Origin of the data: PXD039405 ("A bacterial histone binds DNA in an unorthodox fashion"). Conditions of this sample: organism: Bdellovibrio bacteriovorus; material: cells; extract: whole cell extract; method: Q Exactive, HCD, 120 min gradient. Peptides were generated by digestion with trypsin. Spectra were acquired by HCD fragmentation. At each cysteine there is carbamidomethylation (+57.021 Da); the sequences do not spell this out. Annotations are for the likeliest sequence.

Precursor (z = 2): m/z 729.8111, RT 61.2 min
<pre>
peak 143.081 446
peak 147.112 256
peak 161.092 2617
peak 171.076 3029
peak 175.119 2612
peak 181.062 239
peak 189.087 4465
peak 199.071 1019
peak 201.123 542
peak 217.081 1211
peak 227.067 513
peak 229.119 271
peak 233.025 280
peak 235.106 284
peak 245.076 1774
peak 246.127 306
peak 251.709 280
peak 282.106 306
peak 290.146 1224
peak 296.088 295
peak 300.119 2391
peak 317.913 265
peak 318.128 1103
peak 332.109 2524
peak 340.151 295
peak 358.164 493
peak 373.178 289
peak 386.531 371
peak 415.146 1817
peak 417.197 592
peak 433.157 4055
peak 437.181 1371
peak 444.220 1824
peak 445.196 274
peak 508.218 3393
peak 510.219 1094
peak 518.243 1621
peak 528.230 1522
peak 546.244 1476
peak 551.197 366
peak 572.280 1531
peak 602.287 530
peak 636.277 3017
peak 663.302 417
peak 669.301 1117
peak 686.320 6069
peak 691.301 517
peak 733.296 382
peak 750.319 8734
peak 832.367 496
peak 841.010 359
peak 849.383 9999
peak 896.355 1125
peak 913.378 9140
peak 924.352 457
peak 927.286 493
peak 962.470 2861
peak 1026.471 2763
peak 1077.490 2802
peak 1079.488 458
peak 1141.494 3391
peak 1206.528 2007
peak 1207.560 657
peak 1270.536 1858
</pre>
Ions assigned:
161.09 a2
171.08 b2-H2O
175.12 y1
189.09 b2
199.07 int(SE-H2O)
201.12 int(DL-CO)
217.08 int(SE)
227.07 int(ED-H2O)
229.12 int(DL)
245.08 int(ED)
290.15 y2
300.12 b3-H2O
318.13 b3
332.11 int(SED)
415.15 b4-H2O
433.16 b4
437.18 y3
444.22 y4-CH4SO
445.20 int(SEDL)
508.22 y4
518.24 a5
528.23 b5-H2O
546.24 b5
572.28 y5-CH4SO
636.28 y5
686.32 y6-CH4SO
733.30 y6-NH3
750.32 y6
849.38 y7-CH4SO
896.36 y7-NH3
913.38 y7
962.47 y8-CH4SO
1026.47 y8
1077.49 y9-CH4SO
1141.49 y9
1270.54 y10
Leading candidate: TSEDLYNQAM[Oxidation]DR - 0.99
PTMs: oxidation on M10; Matched intensity: 87%; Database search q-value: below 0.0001; Source protein: oxoglutarate dehydrogenase (succinyl-transferring) (B9G79_05650, A0A1Z3N6K0); Residues: 464-475; Protein's organism: Bdellovibrio bacteriovorus; Measured neutral mass: 1457.608 Da; Order taken from the database: T1-S2